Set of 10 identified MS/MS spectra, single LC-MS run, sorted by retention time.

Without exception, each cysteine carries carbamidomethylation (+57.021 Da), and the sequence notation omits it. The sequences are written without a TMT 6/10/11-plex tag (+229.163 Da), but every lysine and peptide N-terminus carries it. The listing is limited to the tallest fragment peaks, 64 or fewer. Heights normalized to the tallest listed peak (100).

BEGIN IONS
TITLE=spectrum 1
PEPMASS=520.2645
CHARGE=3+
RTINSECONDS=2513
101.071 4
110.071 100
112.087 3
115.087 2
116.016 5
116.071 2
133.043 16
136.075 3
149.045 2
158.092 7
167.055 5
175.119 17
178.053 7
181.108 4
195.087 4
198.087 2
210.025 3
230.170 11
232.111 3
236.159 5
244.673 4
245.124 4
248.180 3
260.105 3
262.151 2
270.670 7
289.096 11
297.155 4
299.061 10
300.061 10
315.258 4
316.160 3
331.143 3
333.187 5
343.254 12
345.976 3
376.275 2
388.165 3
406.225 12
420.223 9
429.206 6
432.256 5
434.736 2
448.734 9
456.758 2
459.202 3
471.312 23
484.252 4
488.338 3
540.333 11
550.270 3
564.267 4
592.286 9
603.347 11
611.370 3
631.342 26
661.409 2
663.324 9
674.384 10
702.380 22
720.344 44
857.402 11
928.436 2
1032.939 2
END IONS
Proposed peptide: IQCAHGACVASR, 99%
Chemical formula: C60[13C]4H108N21[15N]O19S2; Stretches of unproven order: none
Ion assignments:
Imm-Q	101.07
Imm-H	110.07
Imm-R-NH3	112.09
Imm-C(cam)	133.04
y1-NH3	158.09
y1	175.12
int(HG)	195.09
cleaved tag	230.17
int(CV-CO)	232.11
y2-NH3	245.12
int(CV)	260.11
y2	262.15
int(QC)	289.10
a1	315.26
y3-NH3	316.16
int(ACV)	331.14
y3	333.19
b1	343.25
int(GACV)	388.17
b5^2+	420.22
y8^2+	429.21
y4	432.26
b6^2+	448.73
b2	471.31
b7^2+	484.25
b8^2+	564.27
y5	592.29
a3	603.35
b3	631.34
y6	663.32
a4	674.38
b4	702.38
y7	720.34
y8	857.40
y9	928.44

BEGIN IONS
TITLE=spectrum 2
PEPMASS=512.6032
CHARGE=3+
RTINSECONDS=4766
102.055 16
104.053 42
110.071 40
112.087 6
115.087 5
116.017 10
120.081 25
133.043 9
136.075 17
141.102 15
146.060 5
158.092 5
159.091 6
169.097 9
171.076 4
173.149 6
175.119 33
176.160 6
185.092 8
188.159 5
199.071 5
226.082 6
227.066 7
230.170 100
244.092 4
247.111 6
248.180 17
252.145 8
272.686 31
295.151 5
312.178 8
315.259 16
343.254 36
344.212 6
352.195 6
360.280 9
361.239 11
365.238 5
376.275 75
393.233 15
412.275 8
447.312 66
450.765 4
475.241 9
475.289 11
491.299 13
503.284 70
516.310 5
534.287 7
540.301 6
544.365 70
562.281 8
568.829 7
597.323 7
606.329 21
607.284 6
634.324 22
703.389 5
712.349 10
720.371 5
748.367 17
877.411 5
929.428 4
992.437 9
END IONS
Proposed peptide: ICMNEDPAK, 99%
Chemical formula: C59[13C]8H112N14[15N]2O20S2; Stretches of unproven order: none
Ion assignments:
Imm-E	102.06
Imm-M	104.05
Imm-C(cam)	133.04
int(PA-CO)	141.10
int(PA)	169.10
int(NE-H2O)	226.08
cleaved tag	230.17
int(NE)	244.09
y3^2+	272.69
a1	315.26
b1	343.25
y1	376.28
y2	447.31
a2	475.29
b2	503.28
y3	544.37
a3	606.33
b3	634.32
a4	720.37
b4	748.37
b5	877.41
b6	992.44

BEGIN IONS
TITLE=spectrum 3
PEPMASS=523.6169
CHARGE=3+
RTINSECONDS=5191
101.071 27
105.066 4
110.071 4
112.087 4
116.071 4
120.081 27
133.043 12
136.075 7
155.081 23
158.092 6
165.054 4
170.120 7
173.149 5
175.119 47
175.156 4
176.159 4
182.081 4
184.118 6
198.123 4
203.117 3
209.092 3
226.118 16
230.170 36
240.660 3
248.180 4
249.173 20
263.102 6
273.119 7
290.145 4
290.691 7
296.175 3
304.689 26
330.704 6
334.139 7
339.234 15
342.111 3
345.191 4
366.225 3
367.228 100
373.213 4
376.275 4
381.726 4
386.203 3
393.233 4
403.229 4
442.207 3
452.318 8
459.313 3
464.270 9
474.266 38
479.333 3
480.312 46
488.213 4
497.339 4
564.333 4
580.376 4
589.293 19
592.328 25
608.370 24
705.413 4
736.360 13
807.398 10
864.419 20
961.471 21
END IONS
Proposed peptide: HIQPGAFDALDR, 99%
Chemical formula: C67[13C]4H110N19[15N]O20; Stretches of unproven order: none
Ion assignments:
Imm-Q	101.07
Imm-H	110.07
Imm-R-NH3	112.09
Imm-F	120.08
int(PG)	155.08
y1-NH3	158.09
y1	175.12
b1^2+	184.12
int(QP-CO)	198.12
int(QP)	226.12
cleaved tag	230.17
b2^2+	240.66
int(FD)	263.10
y2-NH3	273.12
y2	290.15
b3-NH3^2+	296.18
b3^2+	304.69
int(AFD)	334.14
a1	339.23
b1	367.23
b5-NH3^2+	373.21
b5^2+	381.73
y3-NH3	386.20
y3	403.23
a2	452.32
y4	474.27
b2	480.31
int(PGAFD)	488.21
a3	580.38
y5	589.29
b3	608.37
y6	736.36
y7	807.40
y8	864.42
y9	961.47

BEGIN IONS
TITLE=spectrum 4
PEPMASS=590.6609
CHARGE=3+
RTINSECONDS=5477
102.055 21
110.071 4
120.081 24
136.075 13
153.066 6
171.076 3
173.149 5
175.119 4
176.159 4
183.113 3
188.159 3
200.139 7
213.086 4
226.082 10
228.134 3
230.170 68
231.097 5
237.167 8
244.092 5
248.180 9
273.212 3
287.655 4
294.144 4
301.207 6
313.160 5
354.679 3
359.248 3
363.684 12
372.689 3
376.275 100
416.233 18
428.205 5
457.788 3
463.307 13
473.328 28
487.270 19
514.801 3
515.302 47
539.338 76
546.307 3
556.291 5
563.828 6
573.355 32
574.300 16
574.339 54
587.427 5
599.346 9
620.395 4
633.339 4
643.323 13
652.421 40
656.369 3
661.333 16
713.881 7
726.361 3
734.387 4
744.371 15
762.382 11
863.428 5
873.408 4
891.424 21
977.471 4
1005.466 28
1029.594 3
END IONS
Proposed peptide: ADASSTENILYK, 99%
Chemical formula: C72[13C]8H130N16[15N]2O26; Stretches of unproven order: none
Ion assignments:
Imm-E	102.06
Imm-Y	136.08
int(NI-CO)	200.14
int(TE-H2O)	213.09
int(EN-H2O)	226.08
int(NI)	228.13
cleaved tag	230.17
int(TE)	231.10
int(EN)	244.09
a1	273.21
b1	301.21
y1-NH3	359.25
y1	376.28
b2	416.23
b3	487.27
y2	539.34
a4	546.31
b4-H2O	556.29
b4	574.30
a5	633.34
b5-H2O	643.32
y3	652.42
b5	661.33
a6	734.39
b6-H2O	744.37
b6	762.38
a7	863.43
b7-H2O	873.41
b7	891.42
a8	977.47
b8	1005.47

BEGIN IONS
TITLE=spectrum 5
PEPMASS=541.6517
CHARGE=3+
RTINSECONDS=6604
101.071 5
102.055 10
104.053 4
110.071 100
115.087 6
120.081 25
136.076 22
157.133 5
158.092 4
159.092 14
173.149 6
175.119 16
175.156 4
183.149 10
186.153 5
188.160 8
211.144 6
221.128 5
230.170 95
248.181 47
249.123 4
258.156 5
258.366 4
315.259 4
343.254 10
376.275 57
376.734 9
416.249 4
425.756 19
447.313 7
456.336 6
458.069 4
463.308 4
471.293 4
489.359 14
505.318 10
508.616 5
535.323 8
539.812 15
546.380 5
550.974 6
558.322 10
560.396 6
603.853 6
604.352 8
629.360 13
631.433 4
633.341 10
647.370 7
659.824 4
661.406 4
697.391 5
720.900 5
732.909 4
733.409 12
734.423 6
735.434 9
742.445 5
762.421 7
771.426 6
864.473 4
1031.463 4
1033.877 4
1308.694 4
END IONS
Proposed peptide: WAAALEGYRK, 99%
Chemical formula: C70[13C]8H121N17[15N]2O18; Stretches of unproven order: G7-R9
Ion assignments:
Imm-E	102.06
Imm-Y	136.08
Imm-W	159.09
cleaved tag	230.17
y1	376.28
y4^2+	376.73
b1	416.25
b3	558.32
y9^2+	604.35
b4	629.36
y4-NH3	735.43
b5	742.45
y5-NH3	864.47

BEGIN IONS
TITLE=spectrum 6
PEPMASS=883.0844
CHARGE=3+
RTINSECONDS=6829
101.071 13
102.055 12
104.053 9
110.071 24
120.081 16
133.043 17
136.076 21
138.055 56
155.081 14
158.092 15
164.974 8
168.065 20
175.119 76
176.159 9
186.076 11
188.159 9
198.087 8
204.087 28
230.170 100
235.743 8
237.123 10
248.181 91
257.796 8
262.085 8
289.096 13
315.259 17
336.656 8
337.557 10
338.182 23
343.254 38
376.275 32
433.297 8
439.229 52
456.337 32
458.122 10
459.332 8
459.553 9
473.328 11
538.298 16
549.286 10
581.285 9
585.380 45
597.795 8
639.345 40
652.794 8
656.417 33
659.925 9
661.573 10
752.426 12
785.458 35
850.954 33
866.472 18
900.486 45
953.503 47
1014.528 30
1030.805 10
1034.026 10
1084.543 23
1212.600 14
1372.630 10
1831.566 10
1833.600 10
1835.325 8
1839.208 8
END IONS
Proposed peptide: LIEAEDNM[+15.9949]NCQMSNITVTYR, 99%
Chemical formula: C106[13C]4H180N29[15N]O39S3; Stretches of unproven order: M8-N9
Ion assignments:
Imm-Q	101.07
Imm-E	102.06
Imm-M	104.05
Imm-C(cam)	133.04
Imm-Y	136.08
y1-NH3	158.09
y1	175.12
cleaved tag	230.17
int(NM[+15.9949])	262.09
int(CQ)	289.10
a1	315.26
y2	338.18
b1	343.25
y3	439.23
b2	456.34
y4	538.30
b3	585.38
y10-H2O^2+	597.80
y5	639.35
b4	656.42
y6	752.43
b5	785.46
y7	866.47
b6	900.49
y8	953.50
b7	1014.53
y9	1084.54
y10	1212.60
y11	1372.63

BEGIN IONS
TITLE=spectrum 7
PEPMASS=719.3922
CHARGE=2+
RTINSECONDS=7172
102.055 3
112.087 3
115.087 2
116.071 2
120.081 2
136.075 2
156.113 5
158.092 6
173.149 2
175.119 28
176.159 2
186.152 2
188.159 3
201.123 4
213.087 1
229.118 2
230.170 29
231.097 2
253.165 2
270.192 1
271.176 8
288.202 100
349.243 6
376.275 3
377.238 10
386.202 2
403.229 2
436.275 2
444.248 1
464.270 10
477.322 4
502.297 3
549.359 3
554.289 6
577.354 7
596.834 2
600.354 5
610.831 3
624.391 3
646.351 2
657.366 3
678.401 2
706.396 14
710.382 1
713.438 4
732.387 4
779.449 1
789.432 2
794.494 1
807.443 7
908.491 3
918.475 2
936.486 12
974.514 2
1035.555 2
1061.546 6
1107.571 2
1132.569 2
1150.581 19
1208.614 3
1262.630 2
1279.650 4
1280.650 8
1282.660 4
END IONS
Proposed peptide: FSLETEVDLR, 99%
Chemical formula: C61[13C]4H105N14[15N]O21; Stretches of unproven order: none
Ion assignments:
Imm-E	102.06
Imm-R-NH3	112.09
Imm-F	120.08
y1-NH3	158.09
y1	175.12
int(SL)	201.12
int(ET-H2O)	213.09
int(EV)	229.12
cleaved tag	230.17
int(ET)	231.10
y2-H2O	270.19
y2-NH3	271.18
y2	288.20
a1	349.24
b1	377.24
y3-NH3	386.20
y3	403.23
a2	436.28
b2	464.27
y4	502.30
a3	549.36
b3	577.35
a4	678.40
b4	706.40
precursor-H2O^2+	710.38
y6	732.39
a5	779.45
b5-H2O	789.43
b5	807.44
a6	908.49
b6-H2O	918.48
b6	936.49
y8	974.51
b7	1035.56
y9	1061.55
b8-H2O	1132.57
b8	1150.58

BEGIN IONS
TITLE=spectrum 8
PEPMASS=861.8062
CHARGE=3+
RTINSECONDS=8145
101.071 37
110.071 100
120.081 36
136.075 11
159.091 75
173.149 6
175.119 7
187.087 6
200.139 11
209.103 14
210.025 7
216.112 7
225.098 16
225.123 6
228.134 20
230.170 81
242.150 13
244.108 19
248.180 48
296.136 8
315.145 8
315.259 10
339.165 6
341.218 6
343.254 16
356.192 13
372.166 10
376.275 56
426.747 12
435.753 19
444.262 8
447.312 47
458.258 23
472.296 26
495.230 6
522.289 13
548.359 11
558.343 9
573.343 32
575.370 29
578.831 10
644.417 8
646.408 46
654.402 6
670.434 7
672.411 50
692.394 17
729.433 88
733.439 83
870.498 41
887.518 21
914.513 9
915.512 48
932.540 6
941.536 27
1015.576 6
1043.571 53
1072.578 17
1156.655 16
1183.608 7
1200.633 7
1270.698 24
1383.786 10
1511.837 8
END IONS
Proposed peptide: LETVGWQLNLQMAHSAQAK, 99%
Chemical formula: C109[13C]8H189N29[15N]2O32S; Stretches of unproven order: none
Ion assignments:
Imm-Q	101.07
Imm-H	110.07
Imm-W	159.09
int(LN-CO)	200.14
int(AH)	209.10
int(GW-CO)	216.11
int(HS)	225.10
int(LN)	228.13
cleaved tag	230.17
int(QL)	242.15
int(GW)	244.11
int(AHS)	296.14
int(WQ)	315.15
a1	315.26
int(LNL)	341.22
b1	343.25
int(QLN)	356.19
int(GWQ)	372.17
y1	376.28
y6-H2O^2+	426.75
y6^2+	435.75
y2	447.31
b2	472.30
y3-NH3	558.34
b3	573.34
y3	575.37
a4	644.42
y4	646.41
b4-H2O	654.40
b4	672.41
b5	729.43
y5	733.44
y6	870.50
a6	887.52
b6	915.51
y7	941.54
a7	1015.58
b7	1043.57
y8	1072.58
b8	1156.66
y9-NH3	1183.61
y9	1200.63
b9	1270.70
b10	1383.79
b11	1511.84

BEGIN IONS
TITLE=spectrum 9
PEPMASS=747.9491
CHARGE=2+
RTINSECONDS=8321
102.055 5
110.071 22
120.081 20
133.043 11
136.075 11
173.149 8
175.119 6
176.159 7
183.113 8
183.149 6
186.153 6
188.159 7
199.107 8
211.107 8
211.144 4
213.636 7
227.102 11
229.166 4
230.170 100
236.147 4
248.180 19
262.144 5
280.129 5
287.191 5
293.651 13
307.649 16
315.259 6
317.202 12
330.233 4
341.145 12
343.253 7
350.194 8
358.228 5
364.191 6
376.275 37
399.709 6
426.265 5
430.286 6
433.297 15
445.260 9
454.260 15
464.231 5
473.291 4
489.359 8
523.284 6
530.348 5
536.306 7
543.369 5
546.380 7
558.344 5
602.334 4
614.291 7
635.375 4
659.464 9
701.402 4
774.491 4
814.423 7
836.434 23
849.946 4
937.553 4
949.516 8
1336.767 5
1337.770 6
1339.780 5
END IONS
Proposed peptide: GASLYDLLGK, 99%
Chemical formula: C63[13C]8H117N13[15N]2O19; Stretches of unproven order: none
Ion assignments:
Imm-Y	136.08
cleaved tag	230.17
b1	287.19
a2	330.23
b2	358.23
y1	376.28
y2	433.30
b3	445.26
a4	530.35
y3	546.38
b4	558.34
y4	659.46
y5	774.49
b6	836.43
y6	937.55
b7	949.52

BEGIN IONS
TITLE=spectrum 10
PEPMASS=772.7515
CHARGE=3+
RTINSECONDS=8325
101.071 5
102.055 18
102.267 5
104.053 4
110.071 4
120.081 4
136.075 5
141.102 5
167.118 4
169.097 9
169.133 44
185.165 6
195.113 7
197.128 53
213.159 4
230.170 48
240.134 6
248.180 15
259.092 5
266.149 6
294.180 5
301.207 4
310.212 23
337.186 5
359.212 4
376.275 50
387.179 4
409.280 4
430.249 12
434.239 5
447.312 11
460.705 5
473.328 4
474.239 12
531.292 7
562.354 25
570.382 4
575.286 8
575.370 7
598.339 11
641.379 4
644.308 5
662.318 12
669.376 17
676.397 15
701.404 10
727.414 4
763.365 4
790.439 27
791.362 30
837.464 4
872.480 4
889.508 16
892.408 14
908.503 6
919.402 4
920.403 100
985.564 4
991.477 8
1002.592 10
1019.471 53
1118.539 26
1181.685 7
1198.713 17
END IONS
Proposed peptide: EDTSEEVVPVLVNNWK, 99%
Chemical formula: C98[13C]8H168N22[15N]2O33; Stretches of unproven order: P9-V10
Ion assignments:
Imm-E	102.06
int(VP-CO)	169.13
int(VL-CO)	185.17
int(VP)	197.13
int(VL)	213.16
cleaved tag	230.17
int(EE)	259.09
int(PVL)	310.21
b1	359.21
y1	376.28
int(VPVL)	409.28
b2	474.24
y2	562.35
b3	575.29
b4-H2O	644.31
b4	662.32
y3	676.40
a5	763.37
y4	790.44
b5	791.36
y5-NH3	872.48
y5	889.51
a6	892.41
b6	920.40
y6-NH3	985.56
a7	991.48
y6	1002.59
b7	1019.47
b8	1118.54
y8-NH3	1181.69
y8	1198.71

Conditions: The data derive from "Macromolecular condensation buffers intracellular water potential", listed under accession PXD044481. The sample was prepared from Mus musculus. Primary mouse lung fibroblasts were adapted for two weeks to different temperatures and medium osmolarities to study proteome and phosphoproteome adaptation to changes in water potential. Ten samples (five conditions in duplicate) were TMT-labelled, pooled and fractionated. Lysis in urea, Lys-C/trypsin digestion, TMT10plex labelling, pooled, basic pH reverse-phase fractionation into 18 fractions, nanoLC-MS/MS on Q Exactive Plus, data-dependent acquisition. Conditions of this sample: material: primary lung fibroblasts; tmt channels: control, hypoosmotic, hyperosmotic, low temperature, high temperature (duplicates) mixed in one run. Proteins were subjected to digestion with trypsin. Ions fragmented via HCD.